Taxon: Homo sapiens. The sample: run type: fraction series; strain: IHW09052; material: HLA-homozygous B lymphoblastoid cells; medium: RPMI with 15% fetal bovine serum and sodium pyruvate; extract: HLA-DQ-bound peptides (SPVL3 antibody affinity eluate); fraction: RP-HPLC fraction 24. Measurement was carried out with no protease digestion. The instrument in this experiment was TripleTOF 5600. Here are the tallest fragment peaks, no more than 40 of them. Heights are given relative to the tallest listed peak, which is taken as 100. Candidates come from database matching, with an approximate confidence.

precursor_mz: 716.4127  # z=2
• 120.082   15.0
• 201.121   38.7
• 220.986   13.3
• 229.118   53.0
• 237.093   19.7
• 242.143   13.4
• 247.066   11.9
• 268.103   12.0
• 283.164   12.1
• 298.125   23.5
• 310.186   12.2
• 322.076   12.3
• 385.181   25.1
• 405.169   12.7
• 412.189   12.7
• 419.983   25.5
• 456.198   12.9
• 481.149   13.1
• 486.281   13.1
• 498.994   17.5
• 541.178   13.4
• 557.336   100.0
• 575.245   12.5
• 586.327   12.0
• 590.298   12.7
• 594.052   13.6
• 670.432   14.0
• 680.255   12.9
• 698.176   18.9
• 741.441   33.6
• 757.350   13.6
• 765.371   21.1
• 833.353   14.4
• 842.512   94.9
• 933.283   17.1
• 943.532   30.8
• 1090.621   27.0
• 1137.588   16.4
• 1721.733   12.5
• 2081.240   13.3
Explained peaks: 557.336: y5 | 842.512: y8 | 229.118: b2 | 201.121: a2 | 1090.621: y10 | 120.082: imm F | 670.432: y6
Top hit: DILFTTALPTRIA
How sure: fairly high, 90%
Mods: none
Elemental formula: C66H110N16O19
Bond coverage: 5 of 12
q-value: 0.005
Source protein: G-protein coupled receptor 183 (GPR183, P32249)
Observed mass: 1430.811 Da
Residues the ladder does not order: D1-I2, F4-T5, T6-A7, P9-A13